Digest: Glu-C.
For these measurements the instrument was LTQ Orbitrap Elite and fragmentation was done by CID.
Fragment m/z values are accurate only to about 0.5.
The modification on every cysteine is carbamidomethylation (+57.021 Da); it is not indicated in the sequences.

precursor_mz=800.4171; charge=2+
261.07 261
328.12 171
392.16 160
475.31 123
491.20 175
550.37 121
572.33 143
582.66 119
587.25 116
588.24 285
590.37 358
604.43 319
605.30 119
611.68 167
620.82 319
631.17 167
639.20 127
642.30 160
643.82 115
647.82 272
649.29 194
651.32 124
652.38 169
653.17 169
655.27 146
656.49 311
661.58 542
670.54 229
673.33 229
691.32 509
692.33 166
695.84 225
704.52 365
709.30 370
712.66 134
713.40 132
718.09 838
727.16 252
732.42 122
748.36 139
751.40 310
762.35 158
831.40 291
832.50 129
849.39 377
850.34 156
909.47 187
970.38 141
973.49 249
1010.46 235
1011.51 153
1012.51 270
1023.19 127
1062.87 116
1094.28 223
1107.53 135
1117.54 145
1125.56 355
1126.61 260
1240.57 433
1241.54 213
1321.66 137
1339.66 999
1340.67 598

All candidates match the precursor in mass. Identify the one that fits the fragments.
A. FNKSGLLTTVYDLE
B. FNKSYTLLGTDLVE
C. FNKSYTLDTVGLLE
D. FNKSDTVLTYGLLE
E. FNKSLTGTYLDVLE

Candidate E.

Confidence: firm, 99%
Peaks accounted for: 1339.66 b_12+, 1340.67 b_12+ isotope, 691.32 b_6+, 1240.57 b_11+, 849.39 b_8+, 590.37 b_5+, 1125.56 b_10+, 620.82 b_11++, 751.40 y_6+, 831.40 b_8-H2O+, 588.24 y_5+, 1012.51 b_9+, 261.07 y_2+, 1126.61 b_10+ isotope, 1010.46 y_9+, 673.33 b_6-H2O+, 1241.54 b_11+ isotope, 909.47 y_8+, 692.33 b_6+ isotope, 850.34 b_8+ isotope, 1011.51 y_9+ isotope, 572.33 b_5-H2O+, 748.36 b_7+, 1321.66 b_12-H2O+ or y_12-NH3+, 1107.53 b_10-H2O+, 832.50 b_8-H2O+ isotope, 475.31 y_4+